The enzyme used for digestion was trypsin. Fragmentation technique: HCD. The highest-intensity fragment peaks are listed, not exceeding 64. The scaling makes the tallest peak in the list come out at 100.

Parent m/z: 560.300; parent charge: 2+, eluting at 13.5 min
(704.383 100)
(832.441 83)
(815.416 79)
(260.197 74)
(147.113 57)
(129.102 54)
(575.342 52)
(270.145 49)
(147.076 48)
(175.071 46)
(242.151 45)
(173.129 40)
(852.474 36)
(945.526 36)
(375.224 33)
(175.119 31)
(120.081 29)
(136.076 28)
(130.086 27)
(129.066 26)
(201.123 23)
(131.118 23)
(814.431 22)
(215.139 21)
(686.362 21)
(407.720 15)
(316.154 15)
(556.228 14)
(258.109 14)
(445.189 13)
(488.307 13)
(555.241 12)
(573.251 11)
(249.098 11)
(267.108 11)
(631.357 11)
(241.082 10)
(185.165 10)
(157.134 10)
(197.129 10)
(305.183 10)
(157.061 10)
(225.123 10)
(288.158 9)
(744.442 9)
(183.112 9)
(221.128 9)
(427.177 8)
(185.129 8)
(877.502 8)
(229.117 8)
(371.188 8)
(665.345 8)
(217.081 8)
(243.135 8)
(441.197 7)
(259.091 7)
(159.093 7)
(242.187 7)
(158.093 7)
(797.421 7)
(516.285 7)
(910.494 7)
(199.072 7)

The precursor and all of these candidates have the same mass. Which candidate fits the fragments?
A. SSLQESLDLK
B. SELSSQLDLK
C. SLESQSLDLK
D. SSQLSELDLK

It's A: SSLQESLDLK. The matched b and y ions number 10 for A, 5 for B, 6 for C and 7 for D.

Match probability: 99%
Assignments:
129.102: y(1)-H2O
130.086: y(1)-NH3
147.076: a(2)
147.113: y(1)
157.061: b(2)-H2O
173.129: int SL-CO
175.071: b(2)
183.112: int SL-H2O
199.072: int ES-H2O
201.123: int SL
217.081: int ES
229.117: int LD
242.151: int LQ
242.187: y(2)-H2O
258.109: int QE
260.197: y(2)
270.145: b(3)-H2O
288.158: b(3)
375.224: y(3)
407.720: y(7)-H2O^2+
488.307: y(4)
575.342: y(5)
704.383: y(6)
814.431: y(7)-H2O
815.416: y(7)-NH3
832.441: y(7)
945.526: y(8)